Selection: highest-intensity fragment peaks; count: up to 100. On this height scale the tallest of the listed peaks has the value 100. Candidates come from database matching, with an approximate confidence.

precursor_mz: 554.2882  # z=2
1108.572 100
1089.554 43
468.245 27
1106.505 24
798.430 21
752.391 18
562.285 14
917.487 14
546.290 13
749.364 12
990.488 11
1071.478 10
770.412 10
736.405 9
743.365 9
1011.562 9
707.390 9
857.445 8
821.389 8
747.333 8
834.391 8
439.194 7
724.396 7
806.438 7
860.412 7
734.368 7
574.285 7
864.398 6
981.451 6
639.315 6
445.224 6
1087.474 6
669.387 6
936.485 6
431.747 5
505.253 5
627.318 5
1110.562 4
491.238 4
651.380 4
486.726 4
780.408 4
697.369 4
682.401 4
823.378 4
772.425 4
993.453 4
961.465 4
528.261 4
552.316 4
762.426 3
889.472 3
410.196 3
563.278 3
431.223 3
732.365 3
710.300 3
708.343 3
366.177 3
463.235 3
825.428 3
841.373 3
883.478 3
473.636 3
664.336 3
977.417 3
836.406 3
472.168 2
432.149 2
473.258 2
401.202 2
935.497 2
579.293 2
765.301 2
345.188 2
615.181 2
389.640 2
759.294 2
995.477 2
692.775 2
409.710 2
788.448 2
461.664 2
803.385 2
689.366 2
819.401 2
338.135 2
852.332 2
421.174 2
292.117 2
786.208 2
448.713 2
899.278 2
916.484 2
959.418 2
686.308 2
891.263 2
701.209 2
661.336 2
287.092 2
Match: TAHELSLHTV - 99%
Modified residues: none | Molecular formula: C48H78N14O16 | Share of listed intensity explained: 22% | Bond coverage: 7 of 9 | Source protein: Pyruvate carboxylase (PDIGIT_LOCUS14674, A0A9W4UVI6) | Location: 67-76 | Organism: Periconia digitata | Termini: one end was not made by the enzyme
What each peak is:
421.174 → b(4)-H2O
439.194 → b(4)
445.224 → b(8) 2+
468.245 → y(8) 2+
639.315 → b(6)
651.380 → y(6)-H2O
669.387 → y(6)
724.396 → a(7)
734.368 → b(7)-H2O
752.391 → b(7)
780.408 → y(7)-H2O
798.430 → y(7)
917.487 → y(8)-H2O
935.497 → y(8)
990.488 → b(9)

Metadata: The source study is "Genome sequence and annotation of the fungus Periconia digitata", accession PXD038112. Derived from Periconia digitata. Enzyme used for proteolysis: trypsin. Note that the instrument was timsTOF Pro.